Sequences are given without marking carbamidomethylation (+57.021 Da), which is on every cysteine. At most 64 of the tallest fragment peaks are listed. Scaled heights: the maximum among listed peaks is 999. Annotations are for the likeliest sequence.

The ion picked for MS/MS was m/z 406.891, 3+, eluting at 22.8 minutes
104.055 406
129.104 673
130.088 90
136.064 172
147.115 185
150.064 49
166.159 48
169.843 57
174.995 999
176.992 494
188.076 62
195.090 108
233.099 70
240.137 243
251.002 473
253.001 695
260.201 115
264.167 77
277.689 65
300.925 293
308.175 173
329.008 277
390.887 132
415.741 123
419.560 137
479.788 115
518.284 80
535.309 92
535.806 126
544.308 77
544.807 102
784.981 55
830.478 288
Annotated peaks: 147.115 = y1 +K, 260.201 = y2 +L, 518.284 = y4 +EE, 830.478 = y7 +PSK, 415.741 = y7^2, 479.788 = y8^2 +K, 544.308 = y9^2 +E, 129.104 = y1-18, 130.088 = y1-17, 535.309 = y9-18^2, 233.099 = a2, 104.055 = imm M, 544.807 = y9^2 M+1
Peptide call: MEKPSKEELK (confidence 99%)
Elemental formula: C52H91N13O18S | Calculated monoisotopic mass: 1217.6326 Da | Explained intensity: 34% | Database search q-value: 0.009 | Protein match: Peptide methionine sulfoxide reductase MsrB (msrB, A0A2R8A1G6) | Position in protein: 1-10 | Protein's organism: Carnobacterium divergens | Order not shown by the fragments: P4-K6

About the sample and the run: The sample: material: bacterial cells; medium: meat simulation medium; time: exponential growth phase. Proteins were digested with trypsin. Instrument: Q Exactive HF-X, HCD.